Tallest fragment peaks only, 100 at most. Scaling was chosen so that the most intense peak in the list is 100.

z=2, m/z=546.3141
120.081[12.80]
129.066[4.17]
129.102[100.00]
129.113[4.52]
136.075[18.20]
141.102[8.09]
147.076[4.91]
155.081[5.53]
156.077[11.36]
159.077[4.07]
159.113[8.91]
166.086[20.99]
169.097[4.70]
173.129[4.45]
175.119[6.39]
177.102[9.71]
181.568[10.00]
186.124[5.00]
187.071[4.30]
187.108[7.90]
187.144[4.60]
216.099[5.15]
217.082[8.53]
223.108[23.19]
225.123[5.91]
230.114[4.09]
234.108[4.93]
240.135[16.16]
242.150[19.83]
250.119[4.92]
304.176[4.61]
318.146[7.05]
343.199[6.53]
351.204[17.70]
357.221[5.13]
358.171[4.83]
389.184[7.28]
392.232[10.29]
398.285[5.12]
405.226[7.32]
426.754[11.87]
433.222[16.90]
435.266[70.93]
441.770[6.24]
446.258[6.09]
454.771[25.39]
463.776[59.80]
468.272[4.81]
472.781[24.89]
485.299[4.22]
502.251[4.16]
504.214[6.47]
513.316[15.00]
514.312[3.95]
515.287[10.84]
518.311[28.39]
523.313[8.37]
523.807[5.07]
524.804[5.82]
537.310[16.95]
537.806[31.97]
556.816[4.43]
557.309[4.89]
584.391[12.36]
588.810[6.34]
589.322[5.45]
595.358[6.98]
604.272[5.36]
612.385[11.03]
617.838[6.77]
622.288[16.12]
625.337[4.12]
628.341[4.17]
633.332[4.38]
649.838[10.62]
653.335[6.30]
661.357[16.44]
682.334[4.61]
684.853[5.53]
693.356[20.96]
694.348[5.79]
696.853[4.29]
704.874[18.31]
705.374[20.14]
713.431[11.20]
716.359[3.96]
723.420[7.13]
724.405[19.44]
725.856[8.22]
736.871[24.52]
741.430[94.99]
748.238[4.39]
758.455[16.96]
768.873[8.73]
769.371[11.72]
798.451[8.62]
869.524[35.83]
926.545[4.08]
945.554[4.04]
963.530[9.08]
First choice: KLRDVEKGF, probability 0.80 or KIRDVEKGF, probability 0.15
Precursor neutral mass: 1090.614 Da
Assigned peaks under the best match:
741.43 b(6)
435.27 b(7)^2+
463.78 b(8)^2+
869.52 b(7)
537.81 parent-NH3^2+
454.77 b(8)-H2O^2+
223.11 y(2)
166.09 y(1)
724.41 b(6)-NH3
351.20 y(3)
537.31 parent-H2O^2+
513.32 b(4)
120.08 F immonium
584.39 a(5)
426.75 b(7)-NH3^2+
713.43 a(6)
612.39 b(5)
963.53 y(8)
723.42 b(6)-H2O
595.36 b(5)-NH3
694.35 y(6)
398.29 b(3)
129.11 R immonium
926.55 b(8)

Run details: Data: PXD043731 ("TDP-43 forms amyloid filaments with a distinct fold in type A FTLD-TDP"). Species of origin: Homo sapiens. Enzyme: chymotrypsin. The instrument in this experiment was Orbitrap Eclipse; ions were fragmented by HCD.